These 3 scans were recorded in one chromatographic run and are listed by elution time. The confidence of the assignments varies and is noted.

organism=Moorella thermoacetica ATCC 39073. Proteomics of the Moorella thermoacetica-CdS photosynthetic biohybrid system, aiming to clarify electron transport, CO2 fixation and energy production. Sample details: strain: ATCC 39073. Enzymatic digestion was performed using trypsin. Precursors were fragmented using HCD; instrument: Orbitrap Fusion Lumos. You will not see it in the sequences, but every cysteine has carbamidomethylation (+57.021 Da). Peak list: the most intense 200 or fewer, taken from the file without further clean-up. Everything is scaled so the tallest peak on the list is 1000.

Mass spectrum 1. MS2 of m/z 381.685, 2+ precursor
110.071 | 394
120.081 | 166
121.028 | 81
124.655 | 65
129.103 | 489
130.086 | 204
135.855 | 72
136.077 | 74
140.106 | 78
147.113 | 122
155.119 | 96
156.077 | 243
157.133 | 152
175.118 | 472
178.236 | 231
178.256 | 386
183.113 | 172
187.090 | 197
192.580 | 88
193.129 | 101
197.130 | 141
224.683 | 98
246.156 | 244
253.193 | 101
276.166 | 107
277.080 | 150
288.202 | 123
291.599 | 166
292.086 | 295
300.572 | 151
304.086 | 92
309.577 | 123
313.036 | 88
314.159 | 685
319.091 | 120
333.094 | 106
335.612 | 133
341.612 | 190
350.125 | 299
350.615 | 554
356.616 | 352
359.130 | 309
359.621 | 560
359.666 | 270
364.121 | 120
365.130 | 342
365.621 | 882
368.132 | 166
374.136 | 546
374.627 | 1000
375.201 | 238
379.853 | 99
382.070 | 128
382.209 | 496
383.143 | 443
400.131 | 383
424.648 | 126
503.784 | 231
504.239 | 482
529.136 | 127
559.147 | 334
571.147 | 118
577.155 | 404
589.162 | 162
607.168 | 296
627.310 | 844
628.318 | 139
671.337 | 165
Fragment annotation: none made
Interpretation: no reliable match
Neutral mass: 761.355 Da

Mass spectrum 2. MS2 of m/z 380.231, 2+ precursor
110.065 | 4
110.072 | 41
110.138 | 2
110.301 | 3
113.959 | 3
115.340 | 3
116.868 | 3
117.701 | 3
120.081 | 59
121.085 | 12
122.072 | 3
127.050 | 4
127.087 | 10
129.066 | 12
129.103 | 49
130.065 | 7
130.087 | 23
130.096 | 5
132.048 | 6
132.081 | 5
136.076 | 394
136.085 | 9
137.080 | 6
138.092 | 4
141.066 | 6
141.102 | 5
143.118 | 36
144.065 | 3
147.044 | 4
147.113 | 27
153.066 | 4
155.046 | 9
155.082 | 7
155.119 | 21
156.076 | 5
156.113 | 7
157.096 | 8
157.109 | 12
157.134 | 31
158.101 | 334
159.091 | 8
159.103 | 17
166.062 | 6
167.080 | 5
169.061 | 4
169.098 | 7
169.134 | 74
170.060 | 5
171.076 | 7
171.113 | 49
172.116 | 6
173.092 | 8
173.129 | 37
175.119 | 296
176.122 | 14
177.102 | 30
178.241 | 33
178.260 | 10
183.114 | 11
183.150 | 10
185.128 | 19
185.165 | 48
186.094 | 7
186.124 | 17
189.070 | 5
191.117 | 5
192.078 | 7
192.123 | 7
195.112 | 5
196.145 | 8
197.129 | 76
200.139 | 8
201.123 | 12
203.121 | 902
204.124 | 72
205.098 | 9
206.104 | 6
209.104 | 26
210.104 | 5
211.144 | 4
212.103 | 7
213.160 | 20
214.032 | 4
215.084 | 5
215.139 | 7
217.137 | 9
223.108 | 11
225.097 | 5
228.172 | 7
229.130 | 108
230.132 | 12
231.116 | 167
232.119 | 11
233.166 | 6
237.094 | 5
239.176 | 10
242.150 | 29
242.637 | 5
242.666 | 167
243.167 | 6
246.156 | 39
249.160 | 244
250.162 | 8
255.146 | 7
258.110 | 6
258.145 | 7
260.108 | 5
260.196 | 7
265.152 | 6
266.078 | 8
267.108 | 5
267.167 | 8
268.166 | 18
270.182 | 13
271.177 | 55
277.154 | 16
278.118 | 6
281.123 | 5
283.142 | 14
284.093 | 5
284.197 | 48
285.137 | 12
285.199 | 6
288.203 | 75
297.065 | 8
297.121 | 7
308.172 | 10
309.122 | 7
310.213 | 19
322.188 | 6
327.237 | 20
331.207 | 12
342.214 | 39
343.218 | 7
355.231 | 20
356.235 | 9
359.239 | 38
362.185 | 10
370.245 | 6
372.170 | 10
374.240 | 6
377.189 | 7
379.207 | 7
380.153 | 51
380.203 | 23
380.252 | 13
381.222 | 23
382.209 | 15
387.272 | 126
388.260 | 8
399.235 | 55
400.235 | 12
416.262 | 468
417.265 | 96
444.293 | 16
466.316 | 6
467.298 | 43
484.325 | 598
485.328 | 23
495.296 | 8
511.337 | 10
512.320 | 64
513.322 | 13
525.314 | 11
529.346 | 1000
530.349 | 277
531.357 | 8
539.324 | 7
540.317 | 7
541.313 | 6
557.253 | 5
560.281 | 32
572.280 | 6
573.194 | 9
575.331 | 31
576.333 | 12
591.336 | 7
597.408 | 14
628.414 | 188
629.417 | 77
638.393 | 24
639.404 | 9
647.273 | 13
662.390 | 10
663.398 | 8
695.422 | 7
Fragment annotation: y1 175.119 | y2 246.156 | y3 359.239 | y5 529.346 | y6 628.414 | b2 231.116 | y1-H2O 157.109 | y2-NH3 229.130 | y3-NH3 342.214 | y5-NH3 512.320 | a2 203.121 | internal VG-CO 129.103 | internal GL-CO 143.118 | internal VG 157.096 | internal LA-CO 157.134 | internal GL 171.113 | internal LA 185.128 | internal VGL 270.182 | internal GLL 284.197 | internal GLLA 355.231 | internal GL M+1 172.116 | y1 M+1 176.122 | a2 M+1 204.124 | y2-NH3 M+1 230.132 | b2 M+1 232.119 | internal GLL M+1 285.199 | y3-NH3 M+1 343.218 | internal GLLA M+1 356.235 | y5-NH3 M+1 513.322 | y5 M+1 530.349 | y5 M+2 531.357 | y6 M+1 629.417
Interpretation: MVGLLAR
Est. probability: 45%
Close rivals: MVLGLAR (confidence 30%); anything else (confidence 25%)
Neutral mass: 758.447 Da

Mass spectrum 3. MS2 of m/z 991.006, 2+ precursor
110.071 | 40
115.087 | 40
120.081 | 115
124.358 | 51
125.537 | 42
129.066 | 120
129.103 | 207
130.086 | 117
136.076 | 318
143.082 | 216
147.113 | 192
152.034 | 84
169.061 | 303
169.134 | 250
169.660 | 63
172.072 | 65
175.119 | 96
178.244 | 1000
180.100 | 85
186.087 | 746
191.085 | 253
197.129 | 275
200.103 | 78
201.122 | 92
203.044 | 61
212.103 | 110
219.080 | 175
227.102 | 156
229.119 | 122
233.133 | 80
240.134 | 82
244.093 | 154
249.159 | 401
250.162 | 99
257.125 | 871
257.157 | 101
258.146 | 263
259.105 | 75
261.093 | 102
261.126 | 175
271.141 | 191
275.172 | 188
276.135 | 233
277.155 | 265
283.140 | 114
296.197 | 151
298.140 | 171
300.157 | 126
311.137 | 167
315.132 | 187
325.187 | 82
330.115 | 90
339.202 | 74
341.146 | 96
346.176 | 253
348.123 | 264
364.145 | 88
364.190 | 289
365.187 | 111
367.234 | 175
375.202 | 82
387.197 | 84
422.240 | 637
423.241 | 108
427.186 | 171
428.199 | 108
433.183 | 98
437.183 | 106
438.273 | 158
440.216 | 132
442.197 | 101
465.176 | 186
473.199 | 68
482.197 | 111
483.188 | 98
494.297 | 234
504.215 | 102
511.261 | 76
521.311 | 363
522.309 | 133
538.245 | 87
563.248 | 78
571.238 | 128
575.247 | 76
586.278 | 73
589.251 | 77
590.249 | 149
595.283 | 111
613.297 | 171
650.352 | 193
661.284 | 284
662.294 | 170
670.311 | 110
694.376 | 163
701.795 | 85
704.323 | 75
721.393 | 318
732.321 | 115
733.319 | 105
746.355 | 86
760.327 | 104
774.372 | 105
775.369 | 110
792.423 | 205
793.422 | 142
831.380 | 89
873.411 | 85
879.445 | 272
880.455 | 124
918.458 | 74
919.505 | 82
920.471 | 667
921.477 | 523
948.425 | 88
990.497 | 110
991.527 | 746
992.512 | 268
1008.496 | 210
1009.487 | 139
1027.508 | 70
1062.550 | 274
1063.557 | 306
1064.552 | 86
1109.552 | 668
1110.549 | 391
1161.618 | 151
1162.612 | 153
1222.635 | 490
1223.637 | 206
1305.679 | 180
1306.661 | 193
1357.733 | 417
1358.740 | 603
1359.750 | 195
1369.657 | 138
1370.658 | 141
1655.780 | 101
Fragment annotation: y1 147.113 | y4 494.297 | y6 694.376 | y8 920.471 | y10 1062.550 | y11 1161.618 | y13 1357.733 | b2 277.155 | b3 364.190 | y1-H2O 129.103 | y1-NH3 130.086 | b3-H2O 346.176 | a2 249.159 | Imm-Y 136.076 | a2 M+1 250.162 | y8 M+1 921.477 | y10 M+1 1063.557 | y10 M+2 1064.552 | y11 M+1 1162.612 | y13 M+1 1358.740 | y13 M+2 1359.750
Interpretation: YLSMEPVVAAPEAEYAIK
Est. probability: 98%
Formula: C91H141N19O28S
Theoretical neutral mass: 1979.9914 Da
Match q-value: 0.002
Neutral mass: 1979.997 Da
Probable second peptide in the scan: GQAAGDLM(ox)ITESAAEVFQK (2+, m/z 991.48): b2 186.087 | b3 257.125 | y2 275.172 | y3 422.240 | y4 521.311 | b7 613.297 | y5 650.352 | y6 721.393 | b8 760.327 | y7 792.423 | b9 873.411 | y9 1008.496 | y10 1109.552 | y11 1222.635